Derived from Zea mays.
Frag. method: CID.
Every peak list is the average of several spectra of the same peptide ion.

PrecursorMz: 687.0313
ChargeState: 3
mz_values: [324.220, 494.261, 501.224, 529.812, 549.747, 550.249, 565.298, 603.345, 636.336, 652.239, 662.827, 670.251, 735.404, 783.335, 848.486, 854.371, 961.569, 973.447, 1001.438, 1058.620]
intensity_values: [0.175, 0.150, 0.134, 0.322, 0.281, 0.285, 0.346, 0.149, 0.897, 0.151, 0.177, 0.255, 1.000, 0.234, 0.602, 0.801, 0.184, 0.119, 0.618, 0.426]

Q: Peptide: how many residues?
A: Length: 19 residues.

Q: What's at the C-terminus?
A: R = arginine.

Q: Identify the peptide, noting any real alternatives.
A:
- VHC[Carbamidomethyl]DASIAFPLLVAATFAR, very high, 99%

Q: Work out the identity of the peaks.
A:
324.220 int PLL
494.261 y4
501.224 b9^2+
529.812 y10^2+
549.747 b10^2+
550.249 b10^2+ isotope
565.298 y5
603.345 y11^2+
636.336 y6
652.239 b6-H2O
662.827 b12^2+
670.251 b6
735.404 y7
783.335 b7
848.486 y8
854.371 b8
961.569 y9
973.447 a9
1001.438 b9
1058.620 y10

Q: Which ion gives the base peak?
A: m/z 735.404 is labelled y7, which refers to the last 7 residues (VAATFAR), charge 1+.

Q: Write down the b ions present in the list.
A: b6, b7, b8, b9, b10 and b12.

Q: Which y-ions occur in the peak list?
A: y4, y5, y6, y7, y8, y9, y10 and y11.

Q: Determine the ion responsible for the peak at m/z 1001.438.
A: mz=1001.438; ion=b9; description=the first 9 residues (VHCDASIAF), charge 1+